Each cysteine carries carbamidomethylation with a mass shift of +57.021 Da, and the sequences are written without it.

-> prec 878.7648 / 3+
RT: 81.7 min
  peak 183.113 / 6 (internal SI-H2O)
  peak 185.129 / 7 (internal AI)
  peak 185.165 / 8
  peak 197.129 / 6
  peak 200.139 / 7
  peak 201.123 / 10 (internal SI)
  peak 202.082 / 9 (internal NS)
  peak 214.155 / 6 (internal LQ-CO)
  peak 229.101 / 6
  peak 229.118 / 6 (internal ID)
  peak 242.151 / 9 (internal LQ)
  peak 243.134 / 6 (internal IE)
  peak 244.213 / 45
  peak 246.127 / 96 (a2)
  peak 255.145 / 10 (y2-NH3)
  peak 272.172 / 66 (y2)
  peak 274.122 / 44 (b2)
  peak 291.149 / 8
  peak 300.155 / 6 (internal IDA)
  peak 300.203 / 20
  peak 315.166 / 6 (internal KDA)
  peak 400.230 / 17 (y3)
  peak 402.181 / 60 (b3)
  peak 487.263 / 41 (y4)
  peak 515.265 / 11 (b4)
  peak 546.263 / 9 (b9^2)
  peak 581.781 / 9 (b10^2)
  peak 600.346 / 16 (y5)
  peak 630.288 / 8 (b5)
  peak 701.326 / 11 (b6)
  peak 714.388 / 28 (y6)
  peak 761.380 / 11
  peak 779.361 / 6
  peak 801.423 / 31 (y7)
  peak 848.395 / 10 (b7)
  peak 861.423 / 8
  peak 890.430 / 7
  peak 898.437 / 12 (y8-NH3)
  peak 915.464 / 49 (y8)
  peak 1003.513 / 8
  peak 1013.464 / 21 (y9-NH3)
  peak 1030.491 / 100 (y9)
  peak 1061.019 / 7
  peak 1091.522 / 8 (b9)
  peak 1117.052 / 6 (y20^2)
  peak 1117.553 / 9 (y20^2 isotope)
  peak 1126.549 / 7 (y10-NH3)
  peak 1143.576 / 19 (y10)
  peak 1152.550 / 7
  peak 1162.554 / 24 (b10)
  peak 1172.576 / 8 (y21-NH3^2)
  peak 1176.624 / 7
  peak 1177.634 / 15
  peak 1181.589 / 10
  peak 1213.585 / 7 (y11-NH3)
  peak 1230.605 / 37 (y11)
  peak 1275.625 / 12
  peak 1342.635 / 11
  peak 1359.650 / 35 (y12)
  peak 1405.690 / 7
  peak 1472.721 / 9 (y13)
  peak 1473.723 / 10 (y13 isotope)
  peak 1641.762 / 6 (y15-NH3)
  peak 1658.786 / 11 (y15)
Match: CLQIDAFKDAIESIDNSNLSQPR
Reliability: secure
Not ruled out: -
Cleavages seen: 20 of 22 | Protein match: RhoGAP domain containing protein (EHI_182930, C4LV70) | Protein's organism: Entamoeba histolytica | Observed mass: 2633.273 Da

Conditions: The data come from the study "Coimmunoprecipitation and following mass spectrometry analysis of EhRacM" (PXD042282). Sample: Entamoeba histolytica HM-1:IMSS. Sample conditions: strain: HM-1:IMSS; material: trophozoites; genotype: empty vector (pEhEx-HA mock); treatment: DSP crosslinking; medium: BIS medium; extract: anti-HA co-immunoprecipitation eluate. Enzymatic digestion was performed using trypsin. The instrument used was Orbitrap Fusion Lumos.